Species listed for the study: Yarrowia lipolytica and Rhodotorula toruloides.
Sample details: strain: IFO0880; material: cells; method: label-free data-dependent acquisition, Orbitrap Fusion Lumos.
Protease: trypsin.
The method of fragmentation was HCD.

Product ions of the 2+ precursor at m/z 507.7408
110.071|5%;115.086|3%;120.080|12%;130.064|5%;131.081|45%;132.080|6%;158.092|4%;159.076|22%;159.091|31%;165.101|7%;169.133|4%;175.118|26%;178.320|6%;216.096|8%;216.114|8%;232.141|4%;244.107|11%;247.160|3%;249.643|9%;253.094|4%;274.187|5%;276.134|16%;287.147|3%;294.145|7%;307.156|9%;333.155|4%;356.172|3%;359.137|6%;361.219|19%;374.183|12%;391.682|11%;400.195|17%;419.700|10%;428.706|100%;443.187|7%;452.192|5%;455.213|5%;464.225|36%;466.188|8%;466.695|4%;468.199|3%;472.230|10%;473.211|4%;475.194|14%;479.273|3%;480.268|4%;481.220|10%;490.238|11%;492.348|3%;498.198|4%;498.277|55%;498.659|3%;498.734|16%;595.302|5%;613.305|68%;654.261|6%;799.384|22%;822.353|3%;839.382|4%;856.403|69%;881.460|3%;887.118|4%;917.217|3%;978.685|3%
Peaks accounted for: 175.118 (y1), 274.187 (y2), 361.219 (y3), 498.277 (y4), 249.643 (y4++), 613.305 (y5), 307.156 (y5++), 799.384 (y6), 400.195 (y6++), 856.403 (y7), 428.706 (y7++), 464.225 (y8++), 159.076 (b2), 216.096 (b3), 654.261 (b6), 158.092 (y1-NH3), 480.268 (y4-H2O), 391.682 (y6-NH3++), 839.382 (y7-NH3), 419.700 (y7-H2O++), 822.353 (b8-H2O), 131.081 (a2), 498.734 (p-H2O++), 216.114 (internal GW-CO), 244.107 (internal GW), 253.094 (internal DH), 359.137 (internal GWD), 110.071 (imm. H), 159.091 (imm. W)
Leading candidate: SAGWDHSVR - secure
Modifications: none
Chemical formula: C43H63N15O14
Precursor mass error: -0.8 ppm
Share of listed intensity explained: 75%
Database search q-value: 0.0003
Neutral mass: 1013.467 Da
Termini: one end was not made by the enzyme